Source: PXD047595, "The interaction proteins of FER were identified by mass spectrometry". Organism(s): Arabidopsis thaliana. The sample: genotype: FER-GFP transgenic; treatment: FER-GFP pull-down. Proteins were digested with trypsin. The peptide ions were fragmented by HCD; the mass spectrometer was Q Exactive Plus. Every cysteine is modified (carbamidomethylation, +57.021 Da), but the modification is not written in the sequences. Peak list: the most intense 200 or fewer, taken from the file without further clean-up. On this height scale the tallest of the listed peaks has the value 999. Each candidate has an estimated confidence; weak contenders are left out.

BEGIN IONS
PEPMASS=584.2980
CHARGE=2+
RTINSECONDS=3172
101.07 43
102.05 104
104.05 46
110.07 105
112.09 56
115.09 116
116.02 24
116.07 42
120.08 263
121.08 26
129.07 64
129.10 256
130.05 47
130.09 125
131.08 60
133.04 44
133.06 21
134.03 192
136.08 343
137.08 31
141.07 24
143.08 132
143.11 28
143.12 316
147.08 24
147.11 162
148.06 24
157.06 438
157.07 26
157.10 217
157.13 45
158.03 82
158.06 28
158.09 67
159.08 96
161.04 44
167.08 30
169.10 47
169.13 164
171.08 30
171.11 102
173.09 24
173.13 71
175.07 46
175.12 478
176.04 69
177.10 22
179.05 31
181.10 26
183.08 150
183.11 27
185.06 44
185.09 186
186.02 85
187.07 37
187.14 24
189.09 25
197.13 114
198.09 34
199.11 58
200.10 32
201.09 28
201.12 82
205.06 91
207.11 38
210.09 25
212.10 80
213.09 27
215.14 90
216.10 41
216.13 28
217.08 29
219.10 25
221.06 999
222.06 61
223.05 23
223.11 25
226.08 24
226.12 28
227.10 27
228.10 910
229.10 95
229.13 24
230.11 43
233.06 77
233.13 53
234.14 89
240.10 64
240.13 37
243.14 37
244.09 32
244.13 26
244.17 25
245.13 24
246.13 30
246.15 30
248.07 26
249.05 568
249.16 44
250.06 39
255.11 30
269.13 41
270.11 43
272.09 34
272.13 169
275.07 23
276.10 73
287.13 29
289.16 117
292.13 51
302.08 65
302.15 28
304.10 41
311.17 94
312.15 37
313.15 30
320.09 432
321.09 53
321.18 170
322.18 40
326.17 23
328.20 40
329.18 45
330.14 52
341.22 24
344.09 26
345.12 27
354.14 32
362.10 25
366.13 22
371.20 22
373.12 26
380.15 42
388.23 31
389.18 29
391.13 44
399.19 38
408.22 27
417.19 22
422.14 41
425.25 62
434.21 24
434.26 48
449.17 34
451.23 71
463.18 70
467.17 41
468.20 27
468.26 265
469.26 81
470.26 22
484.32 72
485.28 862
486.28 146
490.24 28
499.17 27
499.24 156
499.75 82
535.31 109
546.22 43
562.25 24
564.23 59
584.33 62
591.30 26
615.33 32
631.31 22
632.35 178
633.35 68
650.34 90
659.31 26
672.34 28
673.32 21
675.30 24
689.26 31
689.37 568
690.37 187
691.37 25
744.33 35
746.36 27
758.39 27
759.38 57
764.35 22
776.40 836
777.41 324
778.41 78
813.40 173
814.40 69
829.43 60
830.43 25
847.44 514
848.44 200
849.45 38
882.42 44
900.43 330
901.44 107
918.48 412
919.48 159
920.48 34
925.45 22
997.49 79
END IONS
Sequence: AVPSYDTISSK
Match probability: 0.99
Mods: none
Chemical formula: C51H82N12O19
Calculated mass: 1166.5819 Da
Precursor error: -0.4 ppm
Cleavages seen: 9 of 10
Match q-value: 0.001
Residues whose order the peaks leave open: A1-V2
Fragment ions: y1-H2O = 129.10 | y1-NH3 = 130.09 | imm Y = 136.08 | imm Y M+1 = 137.08 | a2 = 143.12 | y1 = 147.11 | b2 = 171.11 | y2-H2O = 216.13 | y2 = 234.14 | y3 = 321.18 | y3 M+1 = 322.18 | y4 = 434.26 | y9-H2O²⁺ = 490.24 | y9²⁺ = 499.24 | y9²⁺ M+1 = 499.75 | y5 = 535.31 | y6 = 650.34 | y7 = 813.40 | y7 M+1 = 814.40 | y8-H2O = 882.42 | y8 = 900.43 | y8 M+1 = 901.44 | y9 = 997.49